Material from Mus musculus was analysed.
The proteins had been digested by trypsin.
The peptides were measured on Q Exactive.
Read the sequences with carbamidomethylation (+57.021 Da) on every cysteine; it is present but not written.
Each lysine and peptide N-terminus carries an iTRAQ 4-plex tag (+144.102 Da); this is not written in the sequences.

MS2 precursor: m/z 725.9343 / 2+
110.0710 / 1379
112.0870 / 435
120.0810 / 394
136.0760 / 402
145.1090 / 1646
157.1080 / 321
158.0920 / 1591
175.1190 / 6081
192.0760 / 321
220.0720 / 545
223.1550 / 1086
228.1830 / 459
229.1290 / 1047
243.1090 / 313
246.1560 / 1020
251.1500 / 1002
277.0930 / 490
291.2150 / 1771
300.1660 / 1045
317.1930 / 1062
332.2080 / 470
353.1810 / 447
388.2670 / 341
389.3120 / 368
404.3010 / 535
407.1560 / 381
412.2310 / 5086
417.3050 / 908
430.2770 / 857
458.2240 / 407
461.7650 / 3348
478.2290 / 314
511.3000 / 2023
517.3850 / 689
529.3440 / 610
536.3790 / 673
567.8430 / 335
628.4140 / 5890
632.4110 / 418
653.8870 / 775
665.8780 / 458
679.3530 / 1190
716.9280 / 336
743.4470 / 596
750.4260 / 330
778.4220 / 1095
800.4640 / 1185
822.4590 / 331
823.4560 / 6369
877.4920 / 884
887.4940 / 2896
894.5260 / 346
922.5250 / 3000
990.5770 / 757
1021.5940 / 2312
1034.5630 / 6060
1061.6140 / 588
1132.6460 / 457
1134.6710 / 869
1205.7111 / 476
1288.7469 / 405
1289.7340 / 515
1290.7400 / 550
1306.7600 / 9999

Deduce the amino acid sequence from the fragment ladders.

From precursor m/z 725.9343 and charge 2+, the neutral mass comes to 1449.854 Da.

Series: y; read from: C-terminus; start: water plus a proton (19.018):
y1 175.1190: +156.1012 = R
y2 246.1560: +71.0370 = A
y3 317.1930: +71.0370 = A
y4 430.2770: +113.0840 = L/I
y5 529.3440: +99.0670 = V
y6 628.4140: +99.0700 = V
y7 743.4470: +115.0330 = D
y8 800.4640: +57.0170 = G
y9 887.4940: +87.0300 = S
y10 1034.5630: +147.0690 = F
Last y -> MH+ (whole peptide): 416.30 = K(+144.10) with the terminal +144.10

Beginning at a proton (1.007), read the b ions from the N-terminus:
b1 417.3050: +416.2977 = K(+144.10) with the terminal +144.10
b? 823.4560: +406.1510 = an unassigned stretch
b? 922.5250: +99.0690 = V
b? 1021.5940: +99.0690 = V
b? 1134.6710: +113.0770 = L/I
b? 1205.7111: +71.0401 = A
The whole peptide (MH+ - H2O) lies 227.14 above the last b ion, matching a gap that could be A + R, or L/I + N, or Q + V

matched_peptide = KFSGDVVLAAR; calculated_mass = 1449.855 Da. The steps do not tell L from I, so the letters chosen there are not shown by the ladders.

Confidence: secure
What each peak is: y(1) (175.12); y(2) (246.16); y(3) (317.19); y(4) (430.28); y(5) (529.34); y(6) (628.41); y(7) (743.45); y(8) (800.46); y(9) (887.49); y(10) (1034.56); b(1) (417.31); b(5) (823.46); b(5)++ (412.23); b(6) (922.53); b(6)++ (461.77); b(7) (1021.59); b(7)++ (511.30); b(8) (1134.67); b(8)++ (567.84); b(9) (1205.71); y(1)-H2O (157.11); y(1)-NH3 (158.09); y(2)-NH3 (229.13); y(3)-NH3 (300.17); a(1) (389.31); a(2) (536.38); a(6) (894.53); parent-H2O++ (716.93); int. FSGD (407.16); imm(R-NH3) (112.09); imm(F) (120.08); tag ion (145.11)